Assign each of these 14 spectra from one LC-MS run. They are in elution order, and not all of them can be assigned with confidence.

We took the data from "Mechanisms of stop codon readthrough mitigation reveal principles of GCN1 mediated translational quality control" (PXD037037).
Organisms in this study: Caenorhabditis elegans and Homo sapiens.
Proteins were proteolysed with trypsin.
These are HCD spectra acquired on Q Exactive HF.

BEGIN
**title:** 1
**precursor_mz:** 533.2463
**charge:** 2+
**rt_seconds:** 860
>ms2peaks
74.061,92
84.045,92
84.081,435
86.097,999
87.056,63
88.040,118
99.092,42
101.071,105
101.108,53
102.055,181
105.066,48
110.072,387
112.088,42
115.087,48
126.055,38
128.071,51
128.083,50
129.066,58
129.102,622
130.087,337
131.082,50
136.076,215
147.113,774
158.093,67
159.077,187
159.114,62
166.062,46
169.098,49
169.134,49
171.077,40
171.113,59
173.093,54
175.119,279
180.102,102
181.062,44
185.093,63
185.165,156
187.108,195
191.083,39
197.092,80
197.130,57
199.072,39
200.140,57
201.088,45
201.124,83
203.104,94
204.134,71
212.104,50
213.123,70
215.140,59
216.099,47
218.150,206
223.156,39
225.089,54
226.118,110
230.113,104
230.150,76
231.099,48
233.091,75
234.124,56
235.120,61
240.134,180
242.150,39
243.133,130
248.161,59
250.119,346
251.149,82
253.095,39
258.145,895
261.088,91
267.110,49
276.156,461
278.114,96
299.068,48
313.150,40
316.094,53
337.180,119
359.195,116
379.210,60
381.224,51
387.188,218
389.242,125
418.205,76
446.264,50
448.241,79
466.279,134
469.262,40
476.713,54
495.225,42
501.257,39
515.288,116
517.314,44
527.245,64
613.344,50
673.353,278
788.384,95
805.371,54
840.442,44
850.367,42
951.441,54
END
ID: NYDPQK[Carboxymethyl]DK
Match confidence: medium
Next best: none in contention
Measured neutral mass: 1064.478 Da
Ions assigned: {"147.113": "y1", "129.102": "y1-H2O", "84.081": "K-NH3 immonium", "250.119": "a2", "130.087": "y1-NH3", "673.353": "y5", "136.076": "Y immonium", "337.180": "y5++", "88.040": "D immonium", "101.071": "Q immonium", "278.114": "b2", "788.384": "y6", "84.045": "Q-NH3 immonium", "261.088": "b2-NH3", "448.241": "y3", "527.245": "internal-DPQK[Carboxymethyl]", "87.056": "a1", "951.441": "y7", "101.108": "K immonium"}

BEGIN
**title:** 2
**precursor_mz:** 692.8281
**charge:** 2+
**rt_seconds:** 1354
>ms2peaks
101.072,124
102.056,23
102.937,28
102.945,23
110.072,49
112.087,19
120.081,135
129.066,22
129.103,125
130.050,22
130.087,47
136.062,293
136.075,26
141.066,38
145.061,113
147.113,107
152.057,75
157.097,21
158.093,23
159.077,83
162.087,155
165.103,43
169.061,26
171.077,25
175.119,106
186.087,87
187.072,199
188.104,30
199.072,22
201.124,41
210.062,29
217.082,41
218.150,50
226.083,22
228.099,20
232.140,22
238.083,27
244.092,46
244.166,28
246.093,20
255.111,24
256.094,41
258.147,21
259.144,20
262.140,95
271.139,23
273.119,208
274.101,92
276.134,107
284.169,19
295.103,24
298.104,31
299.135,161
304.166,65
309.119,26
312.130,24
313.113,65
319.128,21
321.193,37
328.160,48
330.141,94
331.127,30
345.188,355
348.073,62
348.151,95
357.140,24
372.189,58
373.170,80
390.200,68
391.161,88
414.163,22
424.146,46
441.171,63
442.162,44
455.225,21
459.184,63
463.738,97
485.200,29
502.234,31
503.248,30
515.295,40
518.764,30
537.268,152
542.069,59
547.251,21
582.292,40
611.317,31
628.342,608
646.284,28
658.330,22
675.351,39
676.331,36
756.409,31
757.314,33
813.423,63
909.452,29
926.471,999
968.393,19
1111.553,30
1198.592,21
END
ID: GESGQP[Oxidation]GQP[Oxidation]GLP[Oxidation]GR
Match confidence: fairly high
Next best: none in contention
Monoisotopic mass: 1383.6379 Da
Bond coverage: 10 of 13
Measured neutral mass: 1383.642 Da
Stretches of unproven order: G1-E2, G7-Q8, G10-L11
Ions assigned: {"926.471": "y9", "628.342": "y6", "345.188": "y3", "273.119": "internal-SGQ", "187.072": "b2", "299.135": "internal-GQP[Oxidation]", "101.072": "Q immonium", "145.061": "internal-SG", "175.119": "y1", "463.738": "y9++", "274.101": "b3", "186.087": "internal-GQ", "159.077": "a2", "313.113": "b4-H2O", "813.423": "y8", "441.171": "b5-H2O", "459.184": "b5", "328.160": "y3-NH3", "442.162": "b5-NH3", "256.094": "b3-H2O", "217.082": "internal-ES", "582.292": "internal-P[Oxidation]GQP[Oxidation]GL", "515.295": "y5", "757.314": "b8", "611.317": "y6-NH3", "1111.553": "y11", "331.127": "b4", "909.452": "y9-NH3", "169.061": "b2-H2O", "171.077": "internal-P[Oxidation]G", "255.111": "internal-SGQ-H2O", "158.093": "y1-NH3", "102.056": "E immonium", "232.140": "y2", "199.072": "internal-ES-H2O", "1198.592": "y12", "455.225": "y9-NH3++", "112.087": "R-NH3 immonium"}

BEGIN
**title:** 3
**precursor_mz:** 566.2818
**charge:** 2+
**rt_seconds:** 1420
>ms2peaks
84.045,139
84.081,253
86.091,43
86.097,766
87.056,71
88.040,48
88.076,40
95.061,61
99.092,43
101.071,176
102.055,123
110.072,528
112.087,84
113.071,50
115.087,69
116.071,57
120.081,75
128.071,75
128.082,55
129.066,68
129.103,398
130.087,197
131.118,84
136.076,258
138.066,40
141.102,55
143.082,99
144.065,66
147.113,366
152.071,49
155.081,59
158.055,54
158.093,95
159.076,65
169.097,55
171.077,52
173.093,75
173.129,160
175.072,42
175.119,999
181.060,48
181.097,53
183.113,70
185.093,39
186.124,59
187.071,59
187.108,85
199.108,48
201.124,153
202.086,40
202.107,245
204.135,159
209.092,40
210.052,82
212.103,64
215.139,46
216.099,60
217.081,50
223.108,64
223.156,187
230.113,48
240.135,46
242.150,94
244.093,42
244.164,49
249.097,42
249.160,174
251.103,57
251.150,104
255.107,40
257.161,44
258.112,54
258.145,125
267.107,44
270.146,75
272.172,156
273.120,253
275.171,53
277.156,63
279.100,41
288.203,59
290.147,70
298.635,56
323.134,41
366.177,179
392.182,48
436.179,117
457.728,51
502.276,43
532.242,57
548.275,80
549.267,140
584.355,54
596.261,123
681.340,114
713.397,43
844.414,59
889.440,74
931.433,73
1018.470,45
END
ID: LSSYSATSSTK
Match confidence: fairly high
Next best: none in contention
Monoisotopic mass: 1130.5455 Da
Bond coverage: 5 of 10
Measured neutral mass: 1130.549 Da
Stretches of unproven order: S5-T10
Ions assigned: {"86.097": "L/I immonium", "129.103": "y1-H2O", "147.113": "y1", "136.076": "Y immonium", "84.081": "K-NH3 immonium", "130.087": "y1-NH3", "173.129": "a2", "201.124": "b2", "681.340": "y7", "270.146": "b3-H2O", "931.433": "y9", "183.113": "b2-H2O", "844.414": "y8", "1018.470": "y10"}

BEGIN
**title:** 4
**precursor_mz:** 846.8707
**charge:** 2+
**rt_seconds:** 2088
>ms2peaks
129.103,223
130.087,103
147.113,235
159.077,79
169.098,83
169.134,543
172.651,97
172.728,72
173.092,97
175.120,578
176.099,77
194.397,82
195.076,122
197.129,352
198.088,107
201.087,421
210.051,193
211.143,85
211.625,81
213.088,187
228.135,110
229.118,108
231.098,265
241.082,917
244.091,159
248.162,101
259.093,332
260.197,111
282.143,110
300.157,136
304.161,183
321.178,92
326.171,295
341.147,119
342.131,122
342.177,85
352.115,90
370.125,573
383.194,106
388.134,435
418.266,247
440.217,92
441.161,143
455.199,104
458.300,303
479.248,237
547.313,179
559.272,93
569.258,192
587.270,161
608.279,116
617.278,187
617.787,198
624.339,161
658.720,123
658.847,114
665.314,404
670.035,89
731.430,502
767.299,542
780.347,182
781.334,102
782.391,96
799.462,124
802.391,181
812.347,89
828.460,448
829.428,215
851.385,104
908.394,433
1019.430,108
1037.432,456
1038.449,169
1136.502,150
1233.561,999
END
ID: EEEAPVEGADGEGTSSK with an M+1 precursor
Match confidence: high
Next best: none in contention
Monoisotopic mass: 1690.7170 Da
Bond coverage: 13 of 16
Measured neutral mass: 1691.727 Da (M+1 peak)
Stretches of unproven order: G13-T14
Ions assigned: {"1233.561": "y13", "241.082": "b2-H2O", "370.125": "b3-H2O", "1037.432": "y11", "388.134": "b3", "908.394": "y10", "665.314": "y7", "259.093": "b2", "326.171": "internal-PVE", "231.098": "a2", "479.248": "y5", "147.113": "y1", "129.103": "y1-H2O", "569.258": "internal-PVEGAD", "617.278": "y13++", "780.347": "y8", "244.091": "internal-GAD", "1136.502": "y12", "441.161": "b4-H2O", "608.279": "y6", "1019.430": "y11-H2O", "383.194": "internal-PVEG", "851.385": "y9", "130.087": "y1-NH3", "321.178": "y3"}

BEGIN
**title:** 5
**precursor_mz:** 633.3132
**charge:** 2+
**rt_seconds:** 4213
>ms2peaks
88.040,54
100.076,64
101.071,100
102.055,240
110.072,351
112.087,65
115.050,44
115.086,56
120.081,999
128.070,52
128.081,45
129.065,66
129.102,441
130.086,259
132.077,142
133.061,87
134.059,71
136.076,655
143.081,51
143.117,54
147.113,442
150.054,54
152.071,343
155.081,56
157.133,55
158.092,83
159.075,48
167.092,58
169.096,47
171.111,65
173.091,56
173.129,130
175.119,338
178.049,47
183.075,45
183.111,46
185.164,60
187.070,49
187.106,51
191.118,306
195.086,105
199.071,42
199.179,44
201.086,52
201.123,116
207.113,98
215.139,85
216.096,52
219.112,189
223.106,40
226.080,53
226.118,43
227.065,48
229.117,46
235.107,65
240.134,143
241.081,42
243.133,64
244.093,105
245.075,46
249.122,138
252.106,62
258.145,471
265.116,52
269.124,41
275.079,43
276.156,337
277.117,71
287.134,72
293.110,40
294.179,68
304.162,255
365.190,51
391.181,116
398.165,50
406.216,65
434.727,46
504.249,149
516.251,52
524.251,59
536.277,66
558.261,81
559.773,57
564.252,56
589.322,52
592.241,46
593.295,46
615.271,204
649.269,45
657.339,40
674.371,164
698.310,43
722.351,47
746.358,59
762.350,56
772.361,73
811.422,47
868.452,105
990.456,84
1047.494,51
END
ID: unknown
Measured neutral mass: 1264.612 Da

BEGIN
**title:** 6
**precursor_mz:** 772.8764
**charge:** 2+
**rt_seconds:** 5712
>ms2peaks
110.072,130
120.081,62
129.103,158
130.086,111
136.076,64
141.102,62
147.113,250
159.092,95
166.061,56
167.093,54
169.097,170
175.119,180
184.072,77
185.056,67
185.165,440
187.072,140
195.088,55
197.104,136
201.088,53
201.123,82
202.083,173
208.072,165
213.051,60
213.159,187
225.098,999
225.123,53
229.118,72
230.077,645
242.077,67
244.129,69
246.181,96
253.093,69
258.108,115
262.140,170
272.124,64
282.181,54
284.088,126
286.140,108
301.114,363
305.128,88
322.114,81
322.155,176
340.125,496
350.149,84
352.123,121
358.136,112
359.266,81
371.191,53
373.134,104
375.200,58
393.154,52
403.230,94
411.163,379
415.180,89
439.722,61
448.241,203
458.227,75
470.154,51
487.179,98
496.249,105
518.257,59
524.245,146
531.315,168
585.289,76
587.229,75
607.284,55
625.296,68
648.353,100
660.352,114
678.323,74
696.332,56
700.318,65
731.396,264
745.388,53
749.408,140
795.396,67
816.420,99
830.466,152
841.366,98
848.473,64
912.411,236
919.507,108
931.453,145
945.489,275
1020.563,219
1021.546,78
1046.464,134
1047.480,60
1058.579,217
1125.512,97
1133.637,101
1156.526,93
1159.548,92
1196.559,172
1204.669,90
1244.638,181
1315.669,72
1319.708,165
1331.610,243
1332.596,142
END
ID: no confident match
Measured neutral mass: 1543.738 Da

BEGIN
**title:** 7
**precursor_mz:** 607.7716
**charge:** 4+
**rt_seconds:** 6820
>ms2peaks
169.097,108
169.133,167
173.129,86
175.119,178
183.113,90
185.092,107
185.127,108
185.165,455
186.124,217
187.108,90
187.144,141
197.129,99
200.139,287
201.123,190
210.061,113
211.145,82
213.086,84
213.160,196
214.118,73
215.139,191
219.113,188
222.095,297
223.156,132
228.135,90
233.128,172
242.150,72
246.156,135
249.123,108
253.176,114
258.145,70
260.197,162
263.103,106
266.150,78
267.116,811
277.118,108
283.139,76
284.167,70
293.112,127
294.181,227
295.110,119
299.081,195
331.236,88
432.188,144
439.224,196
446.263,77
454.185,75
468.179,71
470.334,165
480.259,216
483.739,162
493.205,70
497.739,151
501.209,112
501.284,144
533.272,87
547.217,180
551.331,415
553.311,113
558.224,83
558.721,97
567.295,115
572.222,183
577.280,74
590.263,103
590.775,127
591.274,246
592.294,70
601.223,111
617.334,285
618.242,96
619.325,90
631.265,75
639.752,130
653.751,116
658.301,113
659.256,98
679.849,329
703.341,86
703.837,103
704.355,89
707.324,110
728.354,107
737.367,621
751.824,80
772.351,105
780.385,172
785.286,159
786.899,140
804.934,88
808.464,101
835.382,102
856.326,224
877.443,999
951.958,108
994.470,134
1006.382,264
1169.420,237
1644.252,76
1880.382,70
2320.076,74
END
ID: MYMSEHGDWYHIPYGNDAIK with an M+1 precursor
Match confidence: fairly high
Next best: none in contention
Monoisotopic mass: 2426.0460 Da
Bond coverage: 7 of 19
Measured neutral mass: 2427.057 Da (M+1 peak)
Stretches of unproven order: M1-Y2, M3-I12, G15-N16, I19-K20
Ions assigned: {"877.443": "y8", "267.116": "a2", "617.334": "y6", "439.224": "y8++", "780.385": "y7", "260.197": "y2", "295.110": "b2", "331.236": "y3", "446.263": "y4"}

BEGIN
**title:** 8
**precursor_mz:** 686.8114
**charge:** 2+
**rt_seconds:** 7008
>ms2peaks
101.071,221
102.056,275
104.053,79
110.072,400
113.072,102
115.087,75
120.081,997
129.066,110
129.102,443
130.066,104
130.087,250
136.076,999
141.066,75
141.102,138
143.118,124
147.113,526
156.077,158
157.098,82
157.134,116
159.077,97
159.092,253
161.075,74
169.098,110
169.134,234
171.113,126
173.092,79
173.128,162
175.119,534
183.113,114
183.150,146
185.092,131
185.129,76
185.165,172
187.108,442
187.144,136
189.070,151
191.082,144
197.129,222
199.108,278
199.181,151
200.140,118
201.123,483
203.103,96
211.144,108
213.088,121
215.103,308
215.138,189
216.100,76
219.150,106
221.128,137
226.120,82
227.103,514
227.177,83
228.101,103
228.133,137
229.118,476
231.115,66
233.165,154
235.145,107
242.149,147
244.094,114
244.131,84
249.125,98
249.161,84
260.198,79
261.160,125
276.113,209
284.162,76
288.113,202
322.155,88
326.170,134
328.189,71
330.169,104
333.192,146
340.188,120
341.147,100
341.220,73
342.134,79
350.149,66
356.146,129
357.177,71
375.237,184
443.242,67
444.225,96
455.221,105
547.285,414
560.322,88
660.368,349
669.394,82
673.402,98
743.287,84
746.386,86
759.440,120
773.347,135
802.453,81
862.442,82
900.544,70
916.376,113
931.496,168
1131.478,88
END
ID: DVLQDMSSSFDK with an M+1 precursor
Match confidence: very low
Next best: none in contention
Measured neutral mass: 1371.608 Da (M+1 peak)
Ions assigned: {"120.081": "F immonium", "147.113": "y1", "129.102": "y1-H2O", "187.108": "a2", "215.103": "b2", "130.087": "y1-NH3", "101.071": "Q immonium", "916.376": "y8", "244.131": "y2-H2O", "104.053": "M immonium", "328.189": "b3"}

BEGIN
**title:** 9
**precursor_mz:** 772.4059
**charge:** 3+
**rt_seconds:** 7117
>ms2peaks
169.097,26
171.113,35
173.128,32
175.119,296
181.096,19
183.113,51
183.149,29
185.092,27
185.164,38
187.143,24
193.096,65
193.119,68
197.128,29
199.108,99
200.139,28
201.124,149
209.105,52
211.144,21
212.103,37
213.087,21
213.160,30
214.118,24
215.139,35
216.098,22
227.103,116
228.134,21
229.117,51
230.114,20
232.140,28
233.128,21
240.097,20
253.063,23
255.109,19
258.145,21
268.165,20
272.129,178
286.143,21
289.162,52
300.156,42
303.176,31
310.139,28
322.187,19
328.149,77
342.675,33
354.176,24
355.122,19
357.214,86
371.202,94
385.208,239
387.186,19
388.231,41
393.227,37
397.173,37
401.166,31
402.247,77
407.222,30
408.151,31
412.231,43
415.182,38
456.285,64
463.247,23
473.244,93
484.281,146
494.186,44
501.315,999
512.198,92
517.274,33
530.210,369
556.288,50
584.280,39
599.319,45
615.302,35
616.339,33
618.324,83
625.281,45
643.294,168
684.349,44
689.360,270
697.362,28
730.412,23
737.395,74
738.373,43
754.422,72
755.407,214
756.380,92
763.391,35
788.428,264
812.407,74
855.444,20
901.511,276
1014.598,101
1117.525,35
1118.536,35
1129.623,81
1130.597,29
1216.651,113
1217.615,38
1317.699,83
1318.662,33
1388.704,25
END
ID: HAIAYQQIATVYEQLGDHQK with an M+2 precursor
Match confidence: fairly high
Next best: none in contention
Monoisotopic mass: 2312.1549 Da
Bond coverage: 11 of 19
Measured neutral mass: 2314.196 Da (M+2 peak)
Stretches of unproven order: H1-A2, A9-V11, Y12-Q14, G16-D17, H18-K20
Ions assigned: {"812.407": "b7", "209.105": "b2", "556.288": "b5", "684.349": "b6", "412.231": "y3", "584.280": "y5", "393.227": "b4", "1118.536": "y9 13C", "1117.525": "y9", "342.675": "b6++", "697.362": "y6", "1388.704": "y12", "463.247": "b8++", "258.145": "y2-NH3", "322.187": "b3"}

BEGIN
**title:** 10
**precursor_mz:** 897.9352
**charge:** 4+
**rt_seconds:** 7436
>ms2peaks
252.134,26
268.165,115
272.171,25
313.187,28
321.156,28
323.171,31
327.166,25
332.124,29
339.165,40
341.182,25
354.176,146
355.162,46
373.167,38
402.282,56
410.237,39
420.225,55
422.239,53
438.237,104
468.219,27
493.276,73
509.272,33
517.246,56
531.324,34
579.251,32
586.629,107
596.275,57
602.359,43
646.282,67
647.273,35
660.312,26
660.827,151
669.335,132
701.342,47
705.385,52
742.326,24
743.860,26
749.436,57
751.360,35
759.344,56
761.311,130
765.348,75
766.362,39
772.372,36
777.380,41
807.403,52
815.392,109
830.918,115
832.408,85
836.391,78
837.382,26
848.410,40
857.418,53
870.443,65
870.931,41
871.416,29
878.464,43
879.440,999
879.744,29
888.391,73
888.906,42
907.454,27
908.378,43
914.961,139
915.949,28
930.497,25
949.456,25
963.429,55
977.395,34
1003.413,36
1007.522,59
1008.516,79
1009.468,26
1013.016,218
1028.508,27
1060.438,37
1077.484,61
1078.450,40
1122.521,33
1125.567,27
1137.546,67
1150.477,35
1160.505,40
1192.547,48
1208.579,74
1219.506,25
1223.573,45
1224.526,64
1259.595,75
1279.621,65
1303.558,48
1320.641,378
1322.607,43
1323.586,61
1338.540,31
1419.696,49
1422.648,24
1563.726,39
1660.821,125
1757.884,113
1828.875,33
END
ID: NQPQQYEDFSTPQPVAPPGSVPTDEEFAEVRK with an M+1 precursor
Match confidence: high
Next best: none in contention
Monoisotopic mass: 3586.6852 Da
Bond coverage: 21 of 31
Measured neutral mass: 3587.712 Da (M+1 peak)
Stretches of unproven order: N1-Q4, S10-T11, P12-Q13, P14-V15, P18-S20, V30-K32
Ions assigned: {"879.440": "y16++", "1320.641": "y11", "1013.016": "y19++", "660.827": "y11++", "354.176": "internal-QPQ", "914.961": "y17++", "761.311": "internal-PQQYED", "1660.821": "y15", "268.165": "internal-PVA", "830.918": "y15++", "1757.884": "y16", "586.629": "y16+++", "438.237": "internal-PPGSV", "1008.516": "y8 13C", "493.276": "internal-PQPVA", "888.391": "b7", "646.282": "internal-PQQYE", "870.443": "y16-H2O++", "1007.522": "y8", "596.275": "b5", "749.436": "y6", "759.344": "b6", "402.282": "y3", "422.239": "internal-PQPV", "1419.696": "y12", "701.342": "y12-H2O++", "1223.573": "y10", "878.464": "y7", "602.359": "y5", "870.931": "y16-NH3++", "339.165": "internal-PPGS", "1003.413": "b8", "1150.477": "b9", "531.324": "y4", "1828.875": "y17", "1122.521": "y9", "579.251": "b5-NH3", "1338.540": "b11", "323.171": "internal-PQP", "1125.567": "y21++", "468.219": "b4", "252.134": "internal-PPG", "341.182": "internal-PGSV", "327.166": "internal-TPQ", "1219.506": "b10-H2O", "742.326": "b6-NH3"}

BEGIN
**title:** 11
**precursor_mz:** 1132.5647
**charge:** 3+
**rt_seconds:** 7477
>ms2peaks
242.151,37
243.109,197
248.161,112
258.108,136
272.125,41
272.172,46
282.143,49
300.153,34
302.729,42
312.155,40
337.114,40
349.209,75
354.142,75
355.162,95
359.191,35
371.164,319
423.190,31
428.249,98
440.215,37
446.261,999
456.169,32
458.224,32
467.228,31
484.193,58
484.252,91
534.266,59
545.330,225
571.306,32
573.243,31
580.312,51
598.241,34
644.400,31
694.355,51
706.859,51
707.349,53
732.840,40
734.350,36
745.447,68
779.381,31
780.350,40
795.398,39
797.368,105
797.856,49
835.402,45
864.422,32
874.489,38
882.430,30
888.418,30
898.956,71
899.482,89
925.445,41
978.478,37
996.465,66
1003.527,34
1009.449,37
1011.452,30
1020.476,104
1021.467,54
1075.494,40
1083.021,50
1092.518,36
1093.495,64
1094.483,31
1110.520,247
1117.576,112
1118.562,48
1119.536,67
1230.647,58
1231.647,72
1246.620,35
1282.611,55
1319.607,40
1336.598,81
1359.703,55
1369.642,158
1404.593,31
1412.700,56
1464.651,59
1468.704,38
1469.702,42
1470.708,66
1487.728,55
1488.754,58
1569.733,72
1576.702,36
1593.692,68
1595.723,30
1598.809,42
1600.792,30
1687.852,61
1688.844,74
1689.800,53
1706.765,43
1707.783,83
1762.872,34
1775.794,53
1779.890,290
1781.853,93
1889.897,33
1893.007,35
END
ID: VTELHNTSNNPEQEISLQELNEETVVPTTK with an M+2 precursor
Match confidence: fairly high
Next best: VTELHNTSNNPEQEISLQ[Deamidated]ELNEETVVPTTK with an M+1 precursor (very low)
A deamidated peptide is hard to tell from a heavier isotope of the unmodified one.
Monoisotopic mass: 3392.6583 Da
Bond coverage: 21 of 29
Measured neutral mass: 3394.672 Da (M+2 peak)
Stretches of unproven order: V1-H5, P11-E12, S16-Q18, T29-K30
Ions assigned, taking the likeliest candidate: {"446.261": "y4", "1110.520": "b10", "545.330": "y5", "258.108": "internal-EQ", "248.161": "y2", "1117.576": "y10", "797.368": "b14++", "428.249": "y4-H2O", "355.162": "internal-PEQ", "1336.598": "b12", "349.209": "y3", "1688.844": "y15 13C", "1231.647": "y11 13C", "745.447": "y7", "1593.692": "b14", "996.465": "b9", "1093.495": "b10-NH3", "1687.852": "y15", "1464.651": "b13", "1230.647": "y11", "1359.703": "y12", "1775.794": "b16-H2O", "1689.800": "b15-NH3", "694.355": "b6", "580.312": "b5", "282.143": "internal-PTT-H2O", "1319.607": "b12-NH3", "732.840": "b13++", "312.155": "b3-H2O", "795.398": "b7", "874.489": "y8", "978.478": "b9-H2O", "242.151": "internal-LQ", "1576.702": "b14-NH3", "1092.518": "b10-H2O", "300.153": "internal-PTT", "1003.527": "y9", "1889.897": "b17-NH3", "458.224": "internal-QEIS", "864.422": "b8-H2O", "644.400": "y6", "888.418": "b16-H2O++", "882.430": "b8"}

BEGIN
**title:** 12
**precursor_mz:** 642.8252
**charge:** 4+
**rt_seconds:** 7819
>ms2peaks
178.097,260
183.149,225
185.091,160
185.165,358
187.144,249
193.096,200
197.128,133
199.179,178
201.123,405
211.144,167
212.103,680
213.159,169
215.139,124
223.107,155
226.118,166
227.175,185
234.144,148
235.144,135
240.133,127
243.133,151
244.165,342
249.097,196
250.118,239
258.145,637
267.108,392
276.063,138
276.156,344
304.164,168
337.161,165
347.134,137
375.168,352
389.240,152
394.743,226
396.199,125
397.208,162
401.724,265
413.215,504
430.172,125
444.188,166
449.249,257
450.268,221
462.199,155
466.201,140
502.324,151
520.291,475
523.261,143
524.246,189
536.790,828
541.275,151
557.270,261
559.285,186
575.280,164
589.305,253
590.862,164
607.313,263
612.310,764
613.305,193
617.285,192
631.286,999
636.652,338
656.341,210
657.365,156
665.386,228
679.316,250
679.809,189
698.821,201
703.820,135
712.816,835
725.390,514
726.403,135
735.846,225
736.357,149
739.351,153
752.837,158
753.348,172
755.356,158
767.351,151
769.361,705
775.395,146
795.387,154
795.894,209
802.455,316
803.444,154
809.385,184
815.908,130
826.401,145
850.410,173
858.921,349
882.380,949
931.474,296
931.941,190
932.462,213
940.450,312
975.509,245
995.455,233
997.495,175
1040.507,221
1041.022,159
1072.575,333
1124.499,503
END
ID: IPNYSIYSNFRDFPQLAQHEK with an M+1 precursor
Match confidence: high
Next best: none in contention
Monoisotopic mass: 2566.2605 Da
Bond coverage: 12 of 20
Measured neutral mass: 2567.272 Da (M+1 peak)
Stretches of unproven order: I1-P2, N3-Y4, S8-D12, P14-Q15, E20-K21
Ions assigned: {"612.310": "y5", "258.145": "y2-H2O", "725.390": "y6", "413.215": "y3", "375.168": "internal-PNY", "858.921": "y14++", "276.156": "y2", "940.450": "y15++", "557.270": "b5-H2O", "735.846": "b12++", "183.149": "a2", "1040.507": "y17++", "931.941": "y15-NH3++", "524.246": "y4-NH3", "809.385": "b13++", "850.410": "y14-NH3++", "211.144": "b2", "337.161": "internal-AQH", "575.280": "b5", "462.199": "internal-PNYS", "541.275": "y4", "523.261": "y4-H2O", "466.201": "internal-AQHE"}

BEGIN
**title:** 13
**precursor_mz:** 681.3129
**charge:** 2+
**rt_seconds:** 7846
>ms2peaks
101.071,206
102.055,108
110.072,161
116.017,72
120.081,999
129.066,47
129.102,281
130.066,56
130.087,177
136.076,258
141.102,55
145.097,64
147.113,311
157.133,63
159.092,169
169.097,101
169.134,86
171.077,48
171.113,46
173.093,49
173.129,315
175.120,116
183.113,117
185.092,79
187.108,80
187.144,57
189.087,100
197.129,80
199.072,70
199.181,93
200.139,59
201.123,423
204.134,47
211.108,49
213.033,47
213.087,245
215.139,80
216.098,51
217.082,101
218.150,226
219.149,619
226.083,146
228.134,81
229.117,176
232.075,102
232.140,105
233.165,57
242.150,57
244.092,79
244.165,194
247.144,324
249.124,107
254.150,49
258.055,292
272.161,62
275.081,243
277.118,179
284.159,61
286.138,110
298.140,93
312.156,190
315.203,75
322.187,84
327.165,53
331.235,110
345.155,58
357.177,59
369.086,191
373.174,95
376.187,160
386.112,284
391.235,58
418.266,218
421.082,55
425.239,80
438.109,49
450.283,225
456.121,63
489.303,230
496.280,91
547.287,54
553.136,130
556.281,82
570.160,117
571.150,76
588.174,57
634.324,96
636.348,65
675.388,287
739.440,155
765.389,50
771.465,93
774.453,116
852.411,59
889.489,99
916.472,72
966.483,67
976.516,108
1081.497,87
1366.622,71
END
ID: C[Carbamidomethyl]NQ[Ammonia-loss]SDVWASLAK
Match confidence: medium
Next best: C[Carbamidomethyl]N[Ammonia-loss]QSDVWASLAK (very low)
These differ only in where the modification sits.
Measured neutral mass: 1360.611 Da
Ions assigned, taking the likeliest candidate: {"201.123": "y2-NH3", "147.113": "y1", "258.055": "b2-NH3", "675.388": "y6", "386.112": "b3", "129.102": "y1-H2O", "275.081": "b2", "489.303": "y5", "218.150": "y2", "418.266": "y4", "369.086": "b3-NH3", "130.087": "y1-NH3", "159.092": "W immonium", "570.160": "b5-H2O", "774.453": "y7", "331.235": "y3", "976.516": "y9", "571.150": "b5-NH3", "456.121": "b4-NH3", "272.161": "internal-ASL", "200.139": "y2-H2O", "345.155": "internal-WAS", "588.174": "b5", "254.150": "internal-ASL-H2O"}

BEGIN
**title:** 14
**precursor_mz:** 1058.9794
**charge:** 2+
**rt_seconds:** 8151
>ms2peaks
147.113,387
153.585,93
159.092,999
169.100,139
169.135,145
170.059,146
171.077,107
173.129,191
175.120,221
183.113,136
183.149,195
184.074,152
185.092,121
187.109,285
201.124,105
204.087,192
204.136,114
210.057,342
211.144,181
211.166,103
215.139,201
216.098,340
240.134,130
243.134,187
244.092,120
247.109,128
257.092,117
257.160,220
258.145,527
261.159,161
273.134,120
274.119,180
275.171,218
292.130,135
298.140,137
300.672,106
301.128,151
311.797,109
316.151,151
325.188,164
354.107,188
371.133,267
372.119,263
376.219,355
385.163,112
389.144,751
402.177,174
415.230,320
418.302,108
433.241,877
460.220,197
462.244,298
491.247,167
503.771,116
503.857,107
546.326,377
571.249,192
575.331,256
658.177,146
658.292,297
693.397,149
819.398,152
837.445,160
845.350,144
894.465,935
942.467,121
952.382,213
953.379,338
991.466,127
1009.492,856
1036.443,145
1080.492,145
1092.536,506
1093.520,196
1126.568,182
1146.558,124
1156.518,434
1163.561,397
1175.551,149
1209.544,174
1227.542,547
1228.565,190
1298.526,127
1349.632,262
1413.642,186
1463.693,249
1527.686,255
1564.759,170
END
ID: WSDVTNWAM[Oxidation]N[Deamidated]GGSFLGTQK with an M+1 precursor
Match confidence: fairly high
Next best: none in contention
Monoisotopic mass: 2114.9368 Da
Bond coverage: 14 of 18
Measured neutral mass: 2115.944 Da (M+1 peak)
Stretches of unproven order: W1-S2, V4-T5, W7-A8, G12-S13
Ions assigned: {"159.092": "W immonium", "894.465": "y9", "433.241": "y4", "1009.492": "y10", "389.144": "b3", "258.145": "y2-NH3", "1092.536": "y11-CH4SO", "1156.518": "y11", "1163.561": "y12-CH4SO", "147.113": "y1", "546.326": "y5", "376.219": "y3", "216.098": "internal-TN", "415.230": "y4-H2O", "371.133": "b3-H2O", "1527.686": "y14", "1463.693": "y14-CH4SO", "257.160": "y2-H2O", "275.171": "y2", "571.249": "b5-H2O", "173.129": "internal-VT-CO", "1413.642": "y13", "274.119": "b2", "1209.544": "y12-H2O", "402.177": "internal-TNW", "261.159": "internal-FL", "837.445": "y8", "301.128": "internal-NW", "316.151": "internal-DVT", "693.397": "y6", "298.140": "internal-DVT-H2O", "183.113": "internal-VT-H2O", "292.130": "internal-GSF", "273.134": "internal-NW-CO", "201.124": "internal-VT"}